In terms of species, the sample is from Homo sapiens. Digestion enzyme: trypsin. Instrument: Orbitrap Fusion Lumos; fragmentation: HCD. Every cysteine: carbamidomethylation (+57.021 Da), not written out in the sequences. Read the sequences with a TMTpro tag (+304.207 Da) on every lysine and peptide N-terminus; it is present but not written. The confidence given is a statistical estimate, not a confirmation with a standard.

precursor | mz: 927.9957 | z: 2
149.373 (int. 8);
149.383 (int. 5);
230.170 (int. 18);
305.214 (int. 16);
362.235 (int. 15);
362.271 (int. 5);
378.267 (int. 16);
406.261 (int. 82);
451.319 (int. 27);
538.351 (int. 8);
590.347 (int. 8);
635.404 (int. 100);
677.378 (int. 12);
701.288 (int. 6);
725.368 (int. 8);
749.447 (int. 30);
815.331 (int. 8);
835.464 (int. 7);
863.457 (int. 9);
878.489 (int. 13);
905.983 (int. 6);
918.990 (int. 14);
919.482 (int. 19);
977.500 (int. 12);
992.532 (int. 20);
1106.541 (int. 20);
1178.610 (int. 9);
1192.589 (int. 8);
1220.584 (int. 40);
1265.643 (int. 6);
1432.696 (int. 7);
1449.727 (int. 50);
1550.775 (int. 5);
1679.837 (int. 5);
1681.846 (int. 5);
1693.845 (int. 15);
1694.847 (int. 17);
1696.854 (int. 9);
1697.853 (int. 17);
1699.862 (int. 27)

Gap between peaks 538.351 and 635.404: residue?
A residue mass of 97.053, that of proline (P), matches the observed gap of 97.053.

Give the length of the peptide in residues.
Residues: 11.

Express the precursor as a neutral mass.
In daltons, 1853.977, from (m/z − 1.00728) × 2.

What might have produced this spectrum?
TPSSWNENPSK - 0.99

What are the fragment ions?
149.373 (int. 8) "n/a";
149.383 (int. 5) "n/a";
230.170 (int. 18) "n/a";
305.214 (int. 16) "tag ion";
362.235 (int. 15) "n/a";
362.271 (int. 5) "n/a";
378.267 (int. 16) "a1";
406.261 (int. 82) "b1";
451.319 (int. 27) "y1";
538.351 (int. 8) "y2";
590.347 (int. 8) "b3";
635.404 (int. 100) "y3";
677.378 (int. 12) "b4";
701.288 (int. 6) "PSSWNE internal";
725.368 (int. 8) "y10^2+";
749.447 (int. 30) "y4";
815.331 (int. 8) "n/a";
835.464 (int. 7) "a5";
863.457 (int. 9) "b5";
878.489 (int. 13) "y5";
905.983 (int. 6) "n/a";
918.990 (int. 14) "p-H2O^2+";
919.482 (int. 19) "p-NH3^2+";
977.500 (int. 12) "b6";
992.532 (int. 20) "y6";
1106.541 (int. 20) "b7";
1178.610 (int. 9) "y7";
1192.589 (int. 8) "a8";
1220.584 (int. 40) "b8";
1265.643 (int. 6) "y8";
1432.696 (int. 7) "y10-NH3";
1449.727 (int. 50) "y10";
1550.775 (int. 5) "n/a";
1679.837 (int. 5) "n/a";
1681.846 (int. 5) "n/a";
1693.845 (int. 15) "n/a";
1694.847 (int. 17) "n/a";
1696.854 (int. 9) "n/a";
1697.853 (int. 17) "n/a";
1699.862 (int. 27) "n/a"

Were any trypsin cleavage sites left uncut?
Zero.

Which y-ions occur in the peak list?
y1, y2, y3, y4, y5, y6, y7, y8 and y10.

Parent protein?
Trinucleotide repeat-containing gene 6B protein (TNRC6B, Q9UPQ9), residues 718 to 728.

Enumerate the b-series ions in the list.
b1, b3, b4, b5, b6, b7 and b8.